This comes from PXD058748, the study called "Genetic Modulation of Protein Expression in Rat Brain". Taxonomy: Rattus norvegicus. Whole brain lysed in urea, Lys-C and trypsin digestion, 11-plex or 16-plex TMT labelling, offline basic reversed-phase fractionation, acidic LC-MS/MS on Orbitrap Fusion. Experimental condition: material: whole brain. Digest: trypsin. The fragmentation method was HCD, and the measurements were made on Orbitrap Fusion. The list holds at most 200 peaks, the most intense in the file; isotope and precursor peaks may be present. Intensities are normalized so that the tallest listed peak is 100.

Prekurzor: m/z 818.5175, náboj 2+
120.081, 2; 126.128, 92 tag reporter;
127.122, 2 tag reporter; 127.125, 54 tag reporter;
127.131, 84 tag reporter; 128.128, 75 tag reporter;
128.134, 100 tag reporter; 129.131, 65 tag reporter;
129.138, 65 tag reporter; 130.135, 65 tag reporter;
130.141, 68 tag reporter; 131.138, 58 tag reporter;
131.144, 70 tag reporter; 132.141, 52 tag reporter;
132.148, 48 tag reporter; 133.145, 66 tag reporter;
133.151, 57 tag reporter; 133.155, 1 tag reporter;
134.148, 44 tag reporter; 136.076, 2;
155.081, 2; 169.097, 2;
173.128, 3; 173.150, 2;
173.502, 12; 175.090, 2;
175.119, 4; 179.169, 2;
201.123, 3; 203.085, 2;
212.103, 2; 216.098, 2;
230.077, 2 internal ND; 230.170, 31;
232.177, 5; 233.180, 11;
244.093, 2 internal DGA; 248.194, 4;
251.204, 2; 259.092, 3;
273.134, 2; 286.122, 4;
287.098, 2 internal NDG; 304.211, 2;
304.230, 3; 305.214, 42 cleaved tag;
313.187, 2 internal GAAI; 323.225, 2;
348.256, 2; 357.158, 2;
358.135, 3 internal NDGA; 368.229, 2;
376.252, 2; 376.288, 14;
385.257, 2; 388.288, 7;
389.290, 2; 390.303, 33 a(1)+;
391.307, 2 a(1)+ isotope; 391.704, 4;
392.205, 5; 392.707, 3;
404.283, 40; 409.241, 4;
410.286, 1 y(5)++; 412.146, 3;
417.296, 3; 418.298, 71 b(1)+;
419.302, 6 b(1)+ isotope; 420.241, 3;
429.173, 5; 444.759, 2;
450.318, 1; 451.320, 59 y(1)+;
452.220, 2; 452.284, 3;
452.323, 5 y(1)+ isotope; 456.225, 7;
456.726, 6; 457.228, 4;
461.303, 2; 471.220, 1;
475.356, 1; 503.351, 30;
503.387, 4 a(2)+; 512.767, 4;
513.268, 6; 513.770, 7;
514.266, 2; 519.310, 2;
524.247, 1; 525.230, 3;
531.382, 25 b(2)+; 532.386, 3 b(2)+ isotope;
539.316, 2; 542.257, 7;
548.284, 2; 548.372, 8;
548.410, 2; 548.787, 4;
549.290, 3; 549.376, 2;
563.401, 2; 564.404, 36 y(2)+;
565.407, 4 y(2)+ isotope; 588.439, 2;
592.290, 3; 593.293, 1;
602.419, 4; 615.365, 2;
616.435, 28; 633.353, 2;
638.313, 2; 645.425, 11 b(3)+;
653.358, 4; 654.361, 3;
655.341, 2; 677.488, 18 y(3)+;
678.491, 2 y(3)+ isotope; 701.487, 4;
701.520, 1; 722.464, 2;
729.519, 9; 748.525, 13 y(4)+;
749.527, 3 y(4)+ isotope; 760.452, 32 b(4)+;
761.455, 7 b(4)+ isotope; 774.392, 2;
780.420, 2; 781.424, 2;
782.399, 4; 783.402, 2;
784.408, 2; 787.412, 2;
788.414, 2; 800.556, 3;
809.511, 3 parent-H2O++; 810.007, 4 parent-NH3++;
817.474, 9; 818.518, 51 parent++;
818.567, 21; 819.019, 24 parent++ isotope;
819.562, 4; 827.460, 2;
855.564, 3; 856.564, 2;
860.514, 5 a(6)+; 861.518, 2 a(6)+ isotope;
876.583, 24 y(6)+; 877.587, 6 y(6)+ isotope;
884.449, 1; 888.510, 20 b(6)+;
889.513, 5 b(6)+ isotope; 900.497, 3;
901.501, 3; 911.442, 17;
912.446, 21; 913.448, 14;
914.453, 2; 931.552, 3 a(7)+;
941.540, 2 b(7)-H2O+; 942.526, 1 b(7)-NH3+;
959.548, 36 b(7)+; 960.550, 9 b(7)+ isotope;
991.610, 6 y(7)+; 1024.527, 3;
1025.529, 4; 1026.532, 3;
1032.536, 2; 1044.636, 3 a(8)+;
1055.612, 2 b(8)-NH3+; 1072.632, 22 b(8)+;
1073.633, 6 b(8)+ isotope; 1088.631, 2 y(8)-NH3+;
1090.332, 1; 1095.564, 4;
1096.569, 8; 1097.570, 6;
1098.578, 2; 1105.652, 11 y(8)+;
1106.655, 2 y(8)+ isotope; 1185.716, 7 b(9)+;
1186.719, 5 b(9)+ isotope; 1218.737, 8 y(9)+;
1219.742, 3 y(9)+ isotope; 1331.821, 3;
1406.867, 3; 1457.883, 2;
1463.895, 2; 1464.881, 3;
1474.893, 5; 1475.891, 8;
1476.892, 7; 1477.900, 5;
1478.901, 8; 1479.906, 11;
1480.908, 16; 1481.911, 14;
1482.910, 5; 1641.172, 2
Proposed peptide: [+304.2071]-IINDGAAILK[+304.2071]
Posterior probability: 99%
Modifications: a TMTpro tag on the N-terminus and a TMTpro tag on K10
Chemical formula: C62[13C]14H132N14[15N]4O20
Calculated mass: 1635.0216 Da
Backbone bonds with an ion: 9 of 9
Protein: Serine/threonine-protein phosphatase (Ppp3cc, E2CWF0)
Protein's organism: Rattus norvegicus
Order not shown by the fragments: none